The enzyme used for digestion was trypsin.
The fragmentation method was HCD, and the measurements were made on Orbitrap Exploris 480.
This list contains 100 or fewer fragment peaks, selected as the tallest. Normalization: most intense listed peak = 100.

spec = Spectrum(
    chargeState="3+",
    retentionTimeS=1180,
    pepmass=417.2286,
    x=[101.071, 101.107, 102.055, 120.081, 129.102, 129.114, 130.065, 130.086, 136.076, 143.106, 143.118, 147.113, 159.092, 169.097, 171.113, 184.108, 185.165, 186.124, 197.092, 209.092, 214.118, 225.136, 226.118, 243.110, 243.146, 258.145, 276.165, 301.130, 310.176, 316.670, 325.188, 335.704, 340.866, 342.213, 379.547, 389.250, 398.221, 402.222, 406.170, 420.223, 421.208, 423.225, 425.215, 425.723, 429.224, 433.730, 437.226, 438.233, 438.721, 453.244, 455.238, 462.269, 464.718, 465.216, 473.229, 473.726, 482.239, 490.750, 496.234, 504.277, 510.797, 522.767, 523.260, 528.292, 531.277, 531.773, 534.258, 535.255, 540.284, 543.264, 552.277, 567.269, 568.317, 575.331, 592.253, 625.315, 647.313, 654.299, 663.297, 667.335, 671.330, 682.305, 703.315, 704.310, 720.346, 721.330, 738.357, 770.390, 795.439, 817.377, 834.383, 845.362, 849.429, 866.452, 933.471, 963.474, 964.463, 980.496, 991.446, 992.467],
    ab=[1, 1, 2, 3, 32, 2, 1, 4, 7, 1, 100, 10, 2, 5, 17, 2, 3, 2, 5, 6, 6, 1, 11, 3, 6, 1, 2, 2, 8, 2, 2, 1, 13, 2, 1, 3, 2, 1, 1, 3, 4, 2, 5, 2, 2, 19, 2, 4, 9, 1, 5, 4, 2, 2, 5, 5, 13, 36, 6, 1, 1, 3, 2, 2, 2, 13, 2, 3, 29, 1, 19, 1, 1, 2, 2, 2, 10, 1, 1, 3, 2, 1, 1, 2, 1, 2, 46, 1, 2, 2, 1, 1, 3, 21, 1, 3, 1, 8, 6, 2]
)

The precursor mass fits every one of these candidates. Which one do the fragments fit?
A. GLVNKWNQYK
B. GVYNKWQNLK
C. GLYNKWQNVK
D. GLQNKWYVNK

A, sequence GLVNKWNQYK.

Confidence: near certain, 99%
Explained peaks: imm. Q (101.071), imm. K (101.107), y1-H2O (129.102), y1-NH3 (130.086), imm. Y (136.076), a2 (143.118), y1 (147.113), imm. W (159.092), b2 (171.113), VN-CO internal (186.124), VN internal (214.118), NQ internal (243.110), NK internal (243.146), WN internal (301.130), y2 (310.176), VNK internal (342.213), y9³⁺ (398.221), NQY internal (406.170), y3-H2O (420.223), y3-NH3 (421.208), y6-NH3²⁺ (425.215), NKW internal (429.224), y6²⁺ (433.730), y3 (438.233), y7-NH3²⁺ (482.239), y7²⁺ (490.750), VNKW internal (528.292), y8-NH3²⁺ (531.773), y4-NH3 (535.255), y8²⁺ (540.284), NKWN internal (543.264), y4 (552.277), WNQY internal (592.253), y5-NH3 (721.330), y5 (738.357), y6-NH3 (849.429), y6 (866.452), y7-NH3 (963.474), y7 (980.496)
Apparently also in the isolation window: RLFDDPKKYDLTR (4+, m/z 417.48): y2 (276.165), y3 (389.250), y4 (504.277), b5 (647.313), y6 (795.439)